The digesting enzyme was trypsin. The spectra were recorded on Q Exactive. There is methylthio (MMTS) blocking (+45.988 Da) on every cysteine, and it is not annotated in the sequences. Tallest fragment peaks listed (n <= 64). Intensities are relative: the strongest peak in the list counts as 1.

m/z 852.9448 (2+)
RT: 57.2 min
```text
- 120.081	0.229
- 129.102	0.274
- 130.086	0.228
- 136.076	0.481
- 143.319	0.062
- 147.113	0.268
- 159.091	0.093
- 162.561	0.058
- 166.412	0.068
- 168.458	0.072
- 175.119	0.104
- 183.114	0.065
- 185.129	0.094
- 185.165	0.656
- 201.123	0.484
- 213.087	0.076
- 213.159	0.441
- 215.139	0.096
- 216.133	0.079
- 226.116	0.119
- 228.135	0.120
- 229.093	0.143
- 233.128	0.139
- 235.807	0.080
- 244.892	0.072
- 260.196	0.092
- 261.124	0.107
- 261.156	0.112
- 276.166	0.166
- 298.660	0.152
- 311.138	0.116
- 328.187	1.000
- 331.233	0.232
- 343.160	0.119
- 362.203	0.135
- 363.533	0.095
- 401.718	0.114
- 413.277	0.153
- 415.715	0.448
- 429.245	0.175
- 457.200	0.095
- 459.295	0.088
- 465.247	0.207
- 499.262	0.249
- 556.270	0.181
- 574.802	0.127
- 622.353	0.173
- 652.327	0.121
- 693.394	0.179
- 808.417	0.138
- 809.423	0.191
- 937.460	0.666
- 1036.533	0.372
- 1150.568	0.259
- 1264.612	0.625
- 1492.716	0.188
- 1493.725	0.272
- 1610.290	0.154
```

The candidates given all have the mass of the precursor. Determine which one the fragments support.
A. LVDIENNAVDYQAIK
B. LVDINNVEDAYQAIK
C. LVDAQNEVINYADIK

Selected: B, LVDINNVEDAYQAIK. In terms of matched b and y ions, the counts are 9 for A, 14 for B and 5 for C.

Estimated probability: 0.99
Peak labels:
y1-H2O: 129.102
y1-NH3: 130.086
imm. Y: 136.076
y1: 147.113
int. AI: 185.129
a2: 185.165
b2: 213.159
int. IN: 228.135
int. NN: 229.093
y2: 260.196
b3: 328.187
y3: 331.233
int. DIN: 343.160
int. DINN: 457.200
y4: 459.295
y5: 622.353
b6-NH3: 652.327
y6: 693.394
y7: 808.417
y8: 937.460
y9: 1036.533
y10: 1150.568
y11: 1264.612
y13: 1492.716
y13+i: 1493.725